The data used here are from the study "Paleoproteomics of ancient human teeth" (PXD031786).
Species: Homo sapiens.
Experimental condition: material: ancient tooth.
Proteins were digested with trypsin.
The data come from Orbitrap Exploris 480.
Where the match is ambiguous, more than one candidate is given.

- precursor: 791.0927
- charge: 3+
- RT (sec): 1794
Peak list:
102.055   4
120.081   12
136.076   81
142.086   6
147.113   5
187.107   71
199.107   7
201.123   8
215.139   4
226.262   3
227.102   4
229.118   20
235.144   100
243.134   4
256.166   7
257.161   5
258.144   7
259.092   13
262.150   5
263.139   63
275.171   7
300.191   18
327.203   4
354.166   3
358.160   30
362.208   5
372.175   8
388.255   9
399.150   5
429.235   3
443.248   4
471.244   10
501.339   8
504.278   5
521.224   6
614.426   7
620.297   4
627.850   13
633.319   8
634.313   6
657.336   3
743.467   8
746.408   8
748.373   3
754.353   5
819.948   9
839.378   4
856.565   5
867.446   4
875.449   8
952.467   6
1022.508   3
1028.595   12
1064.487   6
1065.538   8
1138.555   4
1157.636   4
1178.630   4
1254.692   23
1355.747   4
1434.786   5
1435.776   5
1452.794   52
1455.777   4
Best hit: VYVEELK[Carboxymethyl]PTPEGDLEILLQK [75%]
What each peak is:
102.055 → Imm-E
136.076 → Imm-Y
147.113 → y1
199.107 → int. PT
201.123 → int. VE-CO
215.139 → int. EL-CO
227.102 → int. PE
229.118 → int. VE
235.144 → a2
243.134 → int. EL
257.161 → y2-H2O
258.144 → y2-NH3
259.092 → int. EE
263.139 → b2
275.171 → y2
300.191 → int. LK[Carboxymethyl]
354.166 → int. EEL-H2O
358.160 → int. VEE
362.208 → b3
372.175 → int. EEL
388.255 → y3
399.150 → int. PEGD
429.235 → int. ELK[Carboxymethyl]
471.244 → int. VEEL
501.339 → y4
521.224 → int. YVEE
614.426 → y5
620.297 → b5
627.850 → y11^2+
743.467 → y6
819.948 → y14^2+
1028.595 → y9
1157.636 → y10
1254.692 → y11
1355.747 → y12
1434.786 → y13-H2O
1435.776 → y13-NH3
1452.794 → y13